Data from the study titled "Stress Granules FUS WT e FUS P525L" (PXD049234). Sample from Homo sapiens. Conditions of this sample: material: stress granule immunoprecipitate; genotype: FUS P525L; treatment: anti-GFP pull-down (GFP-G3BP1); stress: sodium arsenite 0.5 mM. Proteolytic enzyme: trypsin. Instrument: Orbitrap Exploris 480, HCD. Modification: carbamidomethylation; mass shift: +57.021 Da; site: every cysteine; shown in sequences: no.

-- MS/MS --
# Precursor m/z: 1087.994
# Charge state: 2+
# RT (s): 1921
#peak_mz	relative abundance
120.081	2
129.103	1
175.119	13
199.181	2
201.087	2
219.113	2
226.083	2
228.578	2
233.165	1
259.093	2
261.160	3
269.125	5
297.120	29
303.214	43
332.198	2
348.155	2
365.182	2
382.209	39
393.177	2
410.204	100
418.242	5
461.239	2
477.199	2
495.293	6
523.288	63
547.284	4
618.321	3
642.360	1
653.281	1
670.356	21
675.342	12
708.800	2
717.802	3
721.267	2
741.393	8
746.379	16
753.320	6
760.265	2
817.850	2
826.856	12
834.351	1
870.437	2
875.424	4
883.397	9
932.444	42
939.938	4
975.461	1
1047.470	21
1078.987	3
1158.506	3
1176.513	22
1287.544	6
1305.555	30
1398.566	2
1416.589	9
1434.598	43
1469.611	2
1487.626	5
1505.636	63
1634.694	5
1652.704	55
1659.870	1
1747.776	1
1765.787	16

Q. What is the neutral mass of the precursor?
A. That works out to 2173.973 Da: (m/z − 1.00728) × 2.

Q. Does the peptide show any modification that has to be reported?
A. Yes, it has cyclisation to pyroglutamate on the N-terminus.

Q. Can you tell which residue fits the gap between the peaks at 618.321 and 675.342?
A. The observed gap, 57.021, agrees with the residue mass of glycine (G), 57.021.

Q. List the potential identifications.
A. [Gln->pyro-Glu]-QNALLFAEEEDGEAGAEDKR
Probability correct: 99%
Other candidates: none

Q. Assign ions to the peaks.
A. 175.119 is y1+ +R | 303.214 is y2+ +K | 418.242 is y3+ +D | 547.284 is y4+ +E | 618.321 is y5+ +A | 675.342 is y6+ +G | 746.379 is y7+ +A | 875.424 is y8+ +E | 932.444 is y9+ +G | 1047.470 is y10+ +D | 1176.513 is y11+ +E | 1305.555 is y12+ +E | 653.281 is y12++ | 1434.598 is y13+ +E | 717.802 is y13++ | 1505.636 is y14+ +A | 753.320 is y14++ | 1652.704 is y15+ +F | 826.856 is y15++ | 1765.787 is y16+ +L | 883.397 is y16++ | 939.938 is y17++ +L | 975.461 is y18++ +A | 226.083 is b2+ +[Gln->pyro-Glu]-QN | 297.120 is b3+ +A | 410.204 is b4+ +L | 523.288 is b5+ +L | 670.356 is b6+ +F | 741.393 is b7+ +A | 870.437 is b8+ +E | 1158.506 is y11-H2O+ | 1287.544 is y12-H2O+ | 1416.589 is y13-H2O+ | 708.800 is y13-H2O++ | 1487.626 is y14-H2O+ | 1634.694 is y15-H2O+ | 817.850 is y15-H2O++ | 1747.776 is y16-H2O+ | 393.177 is b4-NH3+ | 269.125 is a3+ | 382.209 is a4+ | 495.293 is a5+ | 642.360 is a6+ | 1078.987 is precursor-H2O++ | 201.087 is int(AE) | 219.113 is int(FA) | 233.165 is int(LF-CO) | 259.093 is int(EE) | 261.160 is int(LF) | 332.198 is int(LFA) | 348.155 is int(FAE) | 461.239 is int(LFAE) | 477.199 is int(FAEE) | 120.081 is F immonium

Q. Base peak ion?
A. Ion: b4+. m/z: 410.204. Corresponds to the first 4 residues (QNAL), charge 1+.

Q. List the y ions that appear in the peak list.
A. y1, y2, y3, y4, y5, y6, y7, y8, y9, y10, y11, y12, y13, y14, y15, y16, y17 and y18.

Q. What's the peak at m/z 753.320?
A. That peak, m/z 753.320, is y14++: the last 14 residues (AEEEDGEAGAEDKR), charge 2+.

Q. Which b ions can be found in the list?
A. b2, b3, b4, b5, b6, b7 and b8.